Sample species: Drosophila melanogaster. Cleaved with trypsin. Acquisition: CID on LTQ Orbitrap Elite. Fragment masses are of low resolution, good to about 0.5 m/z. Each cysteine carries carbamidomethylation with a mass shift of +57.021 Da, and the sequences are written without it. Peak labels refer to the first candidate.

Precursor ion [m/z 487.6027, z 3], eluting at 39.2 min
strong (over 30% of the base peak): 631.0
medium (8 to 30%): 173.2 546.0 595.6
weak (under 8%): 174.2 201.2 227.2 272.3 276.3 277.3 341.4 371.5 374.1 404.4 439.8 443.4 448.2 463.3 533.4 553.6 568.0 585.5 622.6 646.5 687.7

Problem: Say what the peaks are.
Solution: 631.0 y12++, 595.6 y11++, 546.0 y10++, 173.2 a2, 201.2 b2, 687.7 y13++, 272.3 b3

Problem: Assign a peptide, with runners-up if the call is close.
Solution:
  SLAVDSNKLEGLSK | confident, 99%

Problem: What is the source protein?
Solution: Eukaryotic translation initiation factor 4G1, isoform B (eIF4G1, A8DZ29), residues 1367 to 1380.

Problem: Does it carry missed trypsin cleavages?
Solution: The peptide has 1, after K8.

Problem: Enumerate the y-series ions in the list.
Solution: y10, y11, y12 and y13.

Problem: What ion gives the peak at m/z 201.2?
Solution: The ion at m/z 201.2 is b2, corresponding to the first 2 residues (SL), charge 1+.